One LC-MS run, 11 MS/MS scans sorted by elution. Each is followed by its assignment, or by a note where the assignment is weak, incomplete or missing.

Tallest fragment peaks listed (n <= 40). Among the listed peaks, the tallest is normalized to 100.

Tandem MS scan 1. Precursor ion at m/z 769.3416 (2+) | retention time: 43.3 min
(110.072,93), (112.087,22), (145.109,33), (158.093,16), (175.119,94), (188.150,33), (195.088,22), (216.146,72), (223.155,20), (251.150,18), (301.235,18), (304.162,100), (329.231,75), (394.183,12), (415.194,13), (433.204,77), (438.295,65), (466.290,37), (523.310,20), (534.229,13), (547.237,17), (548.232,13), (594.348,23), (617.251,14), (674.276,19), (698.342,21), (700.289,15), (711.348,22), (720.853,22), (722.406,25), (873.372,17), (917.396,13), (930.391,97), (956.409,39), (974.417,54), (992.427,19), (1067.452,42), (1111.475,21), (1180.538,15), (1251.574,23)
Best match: (+144.10)-ALHGAQTS(+79.97)DEER (probable)
Residues the ladder does not order: T7-S8
Explained peaks:
110.072 → imm. H
112.087 → imm. R-NH3
145.109 → whole tag
158.093 → y1-NH3
175.119 → y1
188.150 → a1
195.088 → internal HG
216.146 → b1
223.155 → internal LH-CO
251.150 → internal LH
301.235 → a2
304.162 → y2
329.231 → b2
394.183 → internal HGAQ
415.194 → y3-H2O
433.204 → y3
438.295 → a3
466.290 → b3
523.310 → b4
548.232 → y4
594.348 → b5
617.251 → y5-H3PO4
722.406 → b6
917.396 → y8-H3PO4
974.417 → y9-H3PO4
1111.475 → y10-H3PO4

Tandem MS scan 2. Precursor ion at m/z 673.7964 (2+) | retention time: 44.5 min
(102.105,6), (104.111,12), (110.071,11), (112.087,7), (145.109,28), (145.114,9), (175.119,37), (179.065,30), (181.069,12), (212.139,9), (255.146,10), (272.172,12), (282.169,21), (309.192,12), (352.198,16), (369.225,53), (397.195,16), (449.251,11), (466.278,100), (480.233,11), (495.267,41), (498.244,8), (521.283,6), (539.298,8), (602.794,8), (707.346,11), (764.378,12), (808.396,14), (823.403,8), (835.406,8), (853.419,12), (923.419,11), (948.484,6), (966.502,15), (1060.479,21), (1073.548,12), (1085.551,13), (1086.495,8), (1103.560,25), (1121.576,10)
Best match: (+144.10)-HDTPDTS(+79.97)PPR (probable); (+144.10)-HDTPDT(+79.97)SPPR (outside chance)
Residues the ladder does not order: P4-S7
Explained peaks (first sequence):
110.071 → imm. H
112.087 → imm. R-NH3
145.109 → whole tag
175.119 → y1
255.146 → y2-NH3
272.172 → y2
282.169 → b1
352.198 → y3-NH3
369.225 → y3
397.195 → b2
480.233 → b3-H2O
498.244 → b3
539.298 → y5-H3PO4

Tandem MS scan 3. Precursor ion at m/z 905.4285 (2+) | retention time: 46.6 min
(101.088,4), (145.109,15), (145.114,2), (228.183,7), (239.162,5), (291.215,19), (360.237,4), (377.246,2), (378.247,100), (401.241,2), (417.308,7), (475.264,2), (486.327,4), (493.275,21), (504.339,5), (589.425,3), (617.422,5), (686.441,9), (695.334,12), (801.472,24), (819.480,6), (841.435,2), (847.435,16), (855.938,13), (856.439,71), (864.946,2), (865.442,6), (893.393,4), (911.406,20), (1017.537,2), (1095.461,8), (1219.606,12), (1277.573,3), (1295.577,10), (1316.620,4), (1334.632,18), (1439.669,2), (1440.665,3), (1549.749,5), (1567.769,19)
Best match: (+144.10)-K(+144.10)SLS(+79.97)DSESDDSK(+144.10) (probable); (+144.10)-K(+144.10)SLSDS(+79.97)ESDDSK(+144.10) (outside chance)
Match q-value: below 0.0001 | Residues the ladder does not order: S4-D5, S6-E7, S8-D9
Explained peaks (first sequence):
145.109 → whole tag
291.215 → y1
360.237 → y2-H2O
378.247 → y2
417.308 → b1
475.264 → y3-H2O
486.327 → b2-H2O
493.275 → y3
504.339 → b2
589.425 → a3
617.422 → b3
686.441 → b4-H3PO4
695.334 → y5
801.472 → b5-H3PO4
856.439 → precursor-H3PO4++
893.393 → y7-H2O
911.406 → y7
1017.537 → b7-H3PO4
1095.461 → y9-H3PO4
1219.606 → b9-H3PO4
1295.577 → y11-H3PO4
1334.632 → b10-H3PO4

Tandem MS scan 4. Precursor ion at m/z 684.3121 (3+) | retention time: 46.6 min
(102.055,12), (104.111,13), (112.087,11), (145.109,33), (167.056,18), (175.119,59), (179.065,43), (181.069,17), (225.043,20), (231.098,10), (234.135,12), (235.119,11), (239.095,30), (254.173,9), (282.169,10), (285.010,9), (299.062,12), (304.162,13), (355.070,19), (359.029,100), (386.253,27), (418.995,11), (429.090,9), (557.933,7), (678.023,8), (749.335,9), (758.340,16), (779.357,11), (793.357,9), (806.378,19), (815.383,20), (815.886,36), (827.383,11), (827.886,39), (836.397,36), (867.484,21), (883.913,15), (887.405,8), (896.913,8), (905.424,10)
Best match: (+144.10)-HPS(+79.97)WRSEETQERER (outside chance); (+144.10)-HPSWRS(+79.97)EETQERER (outside chance); (+144.10)-HPSWRSEET(+79.97)QERER (outside chance)
Explained peaks (first sequence):
102.055 → imm. E
112.087 → imm. R-NH3
145.109 → whole tag
175.119 → y1
254.173 → a1
282.169 → b1
304.162 → y2
836.397 → y13-H3PO4++

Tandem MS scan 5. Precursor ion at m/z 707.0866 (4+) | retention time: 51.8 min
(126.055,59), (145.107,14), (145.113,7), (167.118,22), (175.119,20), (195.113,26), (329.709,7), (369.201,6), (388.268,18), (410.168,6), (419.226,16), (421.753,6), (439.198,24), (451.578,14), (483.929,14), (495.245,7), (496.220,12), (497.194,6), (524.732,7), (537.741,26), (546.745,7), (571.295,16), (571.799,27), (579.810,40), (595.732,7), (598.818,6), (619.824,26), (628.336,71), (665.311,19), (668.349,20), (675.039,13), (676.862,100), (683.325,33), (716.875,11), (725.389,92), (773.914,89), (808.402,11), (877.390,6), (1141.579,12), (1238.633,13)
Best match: (+144.10)-SHSGTS(+79.97)PDNTAPPPPPPRPQPSHSR (uncertain); (+144.10)-SHS(+79.97)GTSPDNTAPPPPPPRPQPSHSR (outside chance); (+144.10)-SHSGT(+79.97)SPDNTAPPPPPPRPQPSHSR (outside chance)
Explained peaks (first sequence):
167.118 → internal PP-CO
175.119 → y1
195.113 → internal PP
369.201 → b2
419.226 → y11+++
451.578 → y12+++
483.929 → y13+++
495.245 → b4-H2O
497.194 → b8++
571.295 → y10-NH3++
579.810 → y10++
595.732 → b10-H2O++
619.824 → y11-NH3++
628.336 → y11++
668.349 → y12-NH3++
676.862 → y12++
683.325 → b6-H3PO4
716.875 → y13-NH3++
725.389 → y13++
773.914 → y14++
808.402 → y7
1141.579 → y10-NH3
1238.633 → y11-NH3

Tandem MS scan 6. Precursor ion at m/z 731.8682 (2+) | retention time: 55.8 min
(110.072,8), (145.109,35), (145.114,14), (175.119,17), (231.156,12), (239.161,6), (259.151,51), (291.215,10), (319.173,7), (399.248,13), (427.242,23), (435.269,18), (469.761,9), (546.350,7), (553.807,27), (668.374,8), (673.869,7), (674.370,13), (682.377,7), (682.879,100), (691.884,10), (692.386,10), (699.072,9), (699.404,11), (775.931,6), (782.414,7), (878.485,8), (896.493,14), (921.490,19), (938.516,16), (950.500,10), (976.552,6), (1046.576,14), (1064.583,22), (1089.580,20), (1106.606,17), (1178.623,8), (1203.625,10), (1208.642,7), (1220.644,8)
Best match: (+144.10)-NPAPS(+79.97)PRLSGSR (uncertain); (+144.10)-NPAPSPRLS(+79.97)GSR (outside chance)
Explained peaks (first sequence):
145.109 → whole tag
175.119 → y1
231.156 → a1
259.151 → b1
319.173 → y3
399.248 → a3
427.242 → b3
469.761 → y9-H3PO4++
553.807 → y11-H3PO4++
682.879 → precursor-H3PO4++
938.516 → y9-H3PO4
1046.576 → b9-H3PO4
1106.606 → y11-H3PO4

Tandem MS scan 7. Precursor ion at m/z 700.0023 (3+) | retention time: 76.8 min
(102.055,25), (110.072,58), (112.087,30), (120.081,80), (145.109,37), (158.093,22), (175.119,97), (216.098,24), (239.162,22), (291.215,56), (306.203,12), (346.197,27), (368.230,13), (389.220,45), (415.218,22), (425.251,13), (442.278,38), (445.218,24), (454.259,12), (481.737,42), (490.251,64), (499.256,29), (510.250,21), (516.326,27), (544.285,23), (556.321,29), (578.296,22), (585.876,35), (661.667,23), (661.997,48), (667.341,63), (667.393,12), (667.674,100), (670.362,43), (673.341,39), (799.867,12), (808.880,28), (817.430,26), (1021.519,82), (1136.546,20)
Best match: (+144.10)-RRHNS(+79.97)SDGFFNNGPLR (probable); (+144.10)-RRHNSS(+79.97)DGFFNNGPLR (outside chance)
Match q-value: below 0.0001 | Residues the ladder does not order: R1-S6, G8-F9, G13-L15
Explained peaks (first sequence):
110.072 → imm. H
112.087 → imm. R-NH3
120.081 → imm. F
145.109 → whole tag
158.093 → y1-NH3
175.119 → y1
346.197 → b4-NH3++
368.230 → y3-NH3
389.220 → b5-H3PO4++
425.251 → y4-NH3
442.278 → y4
490.251 → b7-H3PO4++
556.321 → y5
667.341 → precursor-H3PO4+++
667.674 → precursor-H3PO4+++ 13C
670.362 → y6
817.430 → y7
1021.519 → y9
1136.546 → y10

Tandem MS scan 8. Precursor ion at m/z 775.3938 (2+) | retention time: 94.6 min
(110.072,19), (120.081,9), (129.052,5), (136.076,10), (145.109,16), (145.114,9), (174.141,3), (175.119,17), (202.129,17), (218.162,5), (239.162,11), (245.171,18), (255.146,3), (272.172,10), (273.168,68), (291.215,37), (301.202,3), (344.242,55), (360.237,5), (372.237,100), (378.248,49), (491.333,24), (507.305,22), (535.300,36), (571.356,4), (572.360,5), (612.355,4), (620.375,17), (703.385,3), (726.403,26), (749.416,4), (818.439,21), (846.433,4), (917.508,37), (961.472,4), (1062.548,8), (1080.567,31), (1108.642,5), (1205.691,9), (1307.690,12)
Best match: (+144.10)-GAVYVS(+79.97)EELSK(+144.10) (secure)
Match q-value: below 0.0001 | Residues the ladder does not order: V5-S6
Explained peaks:
136.076 → imm. Y
145.109 → whole tag
202.129 → b1
245.171 → a2
273.168 → b2
291.215 → y1
344.242 → a3
360.237 → y2-H2O
372.237 → b3
378.248 → y2
491.333 → y3
507.305 → a4
535.300 → b4
620.375 → y4
703.385 → b6-H3PO4
726.403 → precursor-H3PO4++
749.416 → y5
818.439 → y6-H3PO4
917.508 → y7-H3PO4
961.472 → b8-H3PO4
1080.567 → y8-H3PO4

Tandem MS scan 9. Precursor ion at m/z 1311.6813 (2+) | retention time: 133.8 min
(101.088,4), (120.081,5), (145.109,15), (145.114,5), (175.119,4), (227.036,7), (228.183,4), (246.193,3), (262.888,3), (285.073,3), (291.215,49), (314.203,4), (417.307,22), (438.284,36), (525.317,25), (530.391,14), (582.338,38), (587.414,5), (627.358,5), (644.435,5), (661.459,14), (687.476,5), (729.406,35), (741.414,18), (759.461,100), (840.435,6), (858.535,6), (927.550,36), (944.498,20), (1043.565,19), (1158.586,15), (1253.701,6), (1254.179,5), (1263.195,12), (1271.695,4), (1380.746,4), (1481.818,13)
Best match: (+144.10)-K(+144.10)LGGDVS(+79.97)PTQIDVSQFGSFK(+144.10) (probable)
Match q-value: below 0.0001 | Residues the ladder does not order: S7-I11, S14-Q15
Explained peaks:
120.081 → imm. F
145.109 → whole tag
291.215 → y1
417.307 → b1
438.284 → y2
525.317 → y3
530.391 → b2
582.338 → y4
587.414 → b3
627.358 → b10-H3PO4++
644.435 → b4
729.406 → y5
741.414 → b12-H3PO4++
759.461 → b5
840.435 → y6-NH3
858.535 → b6
927.550 → b7-H3PO4
944.498 → y7
1043.565 → y8
1158.586 → y9
1253.701 → b10-H3PO4
1481.818 → b12-H3PO4

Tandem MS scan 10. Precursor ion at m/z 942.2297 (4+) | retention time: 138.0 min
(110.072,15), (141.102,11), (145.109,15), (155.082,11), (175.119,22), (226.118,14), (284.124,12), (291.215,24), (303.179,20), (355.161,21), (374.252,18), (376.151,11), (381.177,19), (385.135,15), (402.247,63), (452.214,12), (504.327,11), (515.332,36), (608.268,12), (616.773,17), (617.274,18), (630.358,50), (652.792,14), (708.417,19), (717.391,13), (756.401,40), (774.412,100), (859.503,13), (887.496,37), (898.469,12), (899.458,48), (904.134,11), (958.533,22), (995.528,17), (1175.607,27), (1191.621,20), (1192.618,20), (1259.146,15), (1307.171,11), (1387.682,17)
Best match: (+144.10)-SAVLDSGLAPPGEAVTS(+79.97)PVRLHPDYIPQEELQR (favoured); (+144.10)-SAVLDSGLAPPGEAVT(+79.97)SPVRLHPDYIPQEELQR (outside chance)
Explained peaks (first sequence):
110.072 → imm. H
145.109 → whole tag
155.082 → internal PG
175.119 → y1
226.118 → internal PQ
284.124 → internal PGE
303.179 → b2
355.161 → internal PQE
374.252 → a3
376.151 → internal PDY
381.177 → internal PPGE
402.247 → b3
452.214 → internal PPGEA
515.332 → b4
630.358 → b5
717.391 → b6
756.401 → b7-H2O
774.412 → b7
859.503 → a8
887.496 → b8
899.458 → y7
958.533 → b9
995.528 → y16++
1175.607 → y9
1307.171 → y23-H3PO4++
1387.682 → y11

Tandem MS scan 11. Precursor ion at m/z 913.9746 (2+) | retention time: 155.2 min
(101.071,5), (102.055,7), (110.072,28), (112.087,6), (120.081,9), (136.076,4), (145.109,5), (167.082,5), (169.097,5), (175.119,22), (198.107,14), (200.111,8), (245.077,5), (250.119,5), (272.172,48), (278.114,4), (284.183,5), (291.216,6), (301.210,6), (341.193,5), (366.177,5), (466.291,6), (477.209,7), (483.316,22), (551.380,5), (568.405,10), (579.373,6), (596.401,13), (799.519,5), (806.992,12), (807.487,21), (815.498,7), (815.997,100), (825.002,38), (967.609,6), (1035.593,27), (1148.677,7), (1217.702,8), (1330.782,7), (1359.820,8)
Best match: (+42.01)-SS(+79.97)PAQPAVPAPLANLK(+144.10) (outside chance); (+42.01)-S(+79.97)SPAQPAVPAPLANLK(+144.10) (outside chance); (+144.10)-RPRDWEES(+79.97)RVK(+144.10) as its M+1 isotope (outside chance)
Explained peaks (first sequence):
101.071 → imm. Q
102.055 → a1
145.109 → whole tag
291.216 → y1
799.519 → y6
967.609 → y8

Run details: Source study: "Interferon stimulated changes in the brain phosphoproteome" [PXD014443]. Sample organism: Mus musculus. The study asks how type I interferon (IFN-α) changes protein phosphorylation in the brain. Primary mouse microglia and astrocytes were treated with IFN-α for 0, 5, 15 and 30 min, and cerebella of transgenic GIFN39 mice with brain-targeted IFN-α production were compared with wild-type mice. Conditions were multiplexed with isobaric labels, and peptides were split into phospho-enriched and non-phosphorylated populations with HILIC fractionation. The sample: material: primary astrocytes; extract: singly phosphorylated peptides; fraction: 2. Digestion protease: trypsin. Run on Q Exactive.